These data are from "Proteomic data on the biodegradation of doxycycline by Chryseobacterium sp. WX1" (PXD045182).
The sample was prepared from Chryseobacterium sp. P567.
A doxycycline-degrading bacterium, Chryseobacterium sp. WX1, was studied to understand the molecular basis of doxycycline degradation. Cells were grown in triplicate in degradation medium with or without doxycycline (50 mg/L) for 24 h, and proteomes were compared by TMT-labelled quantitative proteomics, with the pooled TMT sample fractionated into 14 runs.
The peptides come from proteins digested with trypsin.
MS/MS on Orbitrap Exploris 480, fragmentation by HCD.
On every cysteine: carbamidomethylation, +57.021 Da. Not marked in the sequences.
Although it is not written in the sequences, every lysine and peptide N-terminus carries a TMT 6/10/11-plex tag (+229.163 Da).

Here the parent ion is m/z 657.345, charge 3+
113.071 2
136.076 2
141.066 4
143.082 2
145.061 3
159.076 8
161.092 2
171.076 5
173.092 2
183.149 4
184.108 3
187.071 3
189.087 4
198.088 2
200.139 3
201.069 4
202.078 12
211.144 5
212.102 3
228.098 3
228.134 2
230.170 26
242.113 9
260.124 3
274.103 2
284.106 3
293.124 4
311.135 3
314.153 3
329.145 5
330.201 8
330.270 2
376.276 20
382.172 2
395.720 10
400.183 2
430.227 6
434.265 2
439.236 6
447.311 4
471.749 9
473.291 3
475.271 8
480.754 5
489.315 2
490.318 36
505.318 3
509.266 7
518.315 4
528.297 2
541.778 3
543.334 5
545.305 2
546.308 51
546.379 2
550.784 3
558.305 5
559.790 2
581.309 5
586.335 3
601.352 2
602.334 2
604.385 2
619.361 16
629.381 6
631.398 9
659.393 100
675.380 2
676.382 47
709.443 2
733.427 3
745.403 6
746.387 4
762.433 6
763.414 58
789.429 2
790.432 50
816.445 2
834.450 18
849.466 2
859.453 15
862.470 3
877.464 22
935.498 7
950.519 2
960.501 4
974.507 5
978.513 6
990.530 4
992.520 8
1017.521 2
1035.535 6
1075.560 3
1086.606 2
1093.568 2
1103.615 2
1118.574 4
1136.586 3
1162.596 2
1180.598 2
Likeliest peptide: SGTALMSTGTASGENK
Match confidence: 0.99
Modified residues: only the fixed ones; Elemental formula: C75[13C]8H142N20[15N]2O30S; Intensity explained: 76%; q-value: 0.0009; Residues whose order the peaks leave open: S1-T3
Peak annotations: b5 at 659.393, y5 at 763.414, b4 at 546.308, b6 at 790.432, y4 at 676.382, y2 at 490.318, tag ion at 230.170, b7 at 877.464, y1 at 376.276, y6 at 834.450, y3 at 619.361, b7-H2O at 859.453, TGT-H2O internal at 242.113, a5 at 631.398, y8 at 992.520, GT internal at 159.076, b3 at 475.271, y7 at 935.498, b8 at 978.513, b9 at 1035.535, y5-H2O at 745.403, a6 at 762.433, y8-H2O at 974.507, ST-H2O internal at 171.076, a4 at 518.315, b8-H2O at 960.501, y5-NH3 at 746.387, GT-H2O internal at 141.066, b10-H2O at 1118.574, ST internal at 189.087, y2-NH3 at 473.291, b10 at 1136.586, TGT internal at 260.124, GE internal at 187.071, y9-H2O at 1075.560, SG internal at 145.061, y9 at 1093.568, y10 at 1180.598, y6-H2O at 816.445, y3-H2O at 601.352, y10-H2O at 1162.596, a7 at 849.466, b9-H2O at 1017.521, SGE internal at 274.103, TA internal at 173.092, y3-NH3 at 602.334, a8 at 950.519, b4-H2O at 528.297, ST-CO internal at 161.092